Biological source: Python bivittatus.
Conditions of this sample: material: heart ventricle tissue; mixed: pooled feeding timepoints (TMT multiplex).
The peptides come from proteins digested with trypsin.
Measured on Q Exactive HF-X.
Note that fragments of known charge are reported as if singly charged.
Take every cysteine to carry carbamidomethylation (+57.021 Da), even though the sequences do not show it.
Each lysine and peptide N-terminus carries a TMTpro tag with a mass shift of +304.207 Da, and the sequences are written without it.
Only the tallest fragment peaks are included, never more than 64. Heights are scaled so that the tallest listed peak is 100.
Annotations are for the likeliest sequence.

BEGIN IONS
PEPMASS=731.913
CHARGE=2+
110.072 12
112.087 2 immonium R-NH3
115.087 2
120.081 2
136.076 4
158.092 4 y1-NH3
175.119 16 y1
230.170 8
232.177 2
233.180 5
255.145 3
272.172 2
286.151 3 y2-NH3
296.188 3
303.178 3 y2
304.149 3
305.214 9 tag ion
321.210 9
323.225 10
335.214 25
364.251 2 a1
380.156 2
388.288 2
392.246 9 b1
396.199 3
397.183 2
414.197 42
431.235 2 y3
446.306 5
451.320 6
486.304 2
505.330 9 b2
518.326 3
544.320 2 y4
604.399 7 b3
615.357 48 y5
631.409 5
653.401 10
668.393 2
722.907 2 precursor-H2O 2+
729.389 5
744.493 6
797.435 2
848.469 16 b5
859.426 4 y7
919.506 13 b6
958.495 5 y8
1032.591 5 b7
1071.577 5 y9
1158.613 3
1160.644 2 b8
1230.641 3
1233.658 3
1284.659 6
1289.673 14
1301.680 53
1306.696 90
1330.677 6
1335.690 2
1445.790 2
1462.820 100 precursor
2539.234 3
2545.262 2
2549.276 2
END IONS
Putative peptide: SLVEDAIQQR
Chance of being right: 0.99
Modifications: only the fixed ones
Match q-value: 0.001
Precursor neutral mass: 1461.811 Da